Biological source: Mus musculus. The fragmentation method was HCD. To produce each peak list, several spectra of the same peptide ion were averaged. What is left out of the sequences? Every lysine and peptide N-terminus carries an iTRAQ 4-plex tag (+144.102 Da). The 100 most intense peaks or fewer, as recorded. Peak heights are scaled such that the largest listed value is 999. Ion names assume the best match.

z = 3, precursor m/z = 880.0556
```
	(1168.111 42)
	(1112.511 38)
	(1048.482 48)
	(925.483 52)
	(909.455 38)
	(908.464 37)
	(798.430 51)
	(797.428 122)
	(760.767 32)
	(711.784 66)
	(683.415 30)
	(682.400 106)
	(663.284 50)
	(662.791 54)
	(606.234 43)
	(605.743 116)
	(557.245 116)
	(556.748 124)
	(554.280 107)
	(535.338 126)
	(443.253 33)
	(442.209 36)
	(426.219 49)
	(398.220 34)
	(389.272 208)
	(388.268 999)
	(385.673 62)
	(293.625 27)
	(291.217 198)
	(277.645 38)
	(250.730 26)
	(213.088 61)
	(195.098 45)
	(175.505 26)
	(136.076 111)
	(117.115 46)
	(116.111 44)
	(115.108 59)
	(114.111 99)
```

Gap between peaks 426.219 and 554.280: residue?
The observed gap, 128.061, agrees with the residue mass of glutamine (Q), 128.059.

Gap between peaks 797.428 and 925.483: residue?
The step is 128.055; glutamine (Q) has residue mass 128.059 and matches it.

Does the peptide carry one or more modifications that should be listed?
Yes, specifically oxidation on M5 and phosphorylation on S6.

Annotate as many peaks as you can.
291.22 = y1, 388.27 = y2, 535.34 = y3, 682.40 = y4, 797.43 = y5, 925.48 = y6, 426.22 = b3, 554.28 = b4, 277.65 = b4++, 605.74 = b9++, 711.78 = b11++, 908.46 = y6-NH3, 385.67 = b6-H3PO4++, 442.21 = b7-H3PO4++, 1112.51 = b9-H3PO4, 556.75 = b9-H3PO4++, 662.79 = b11-H3PO4++, 398.22 = a3, 213.09 = internal PD, 136.08 = imm Y, 114.11 = reporter, 115.11 = reporter, 116.11 = reporter, 117.12 = reporter, 389.27 = y2 iso1, 557.25 = b9-H3PO4++ iso1, 663.28 = b11-H3PO4++ iso1, 798.43 = y5 iso1, 909.46 = y6-NH3 iso1

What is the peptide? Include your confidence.
1. GSHQM(ox)S(ph)LDNPDYQQDFFPK (99%)

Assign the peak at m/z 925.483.
That peak, m/z 925.483, is y6: the last 6 residues (QDFFPK), charge 1+.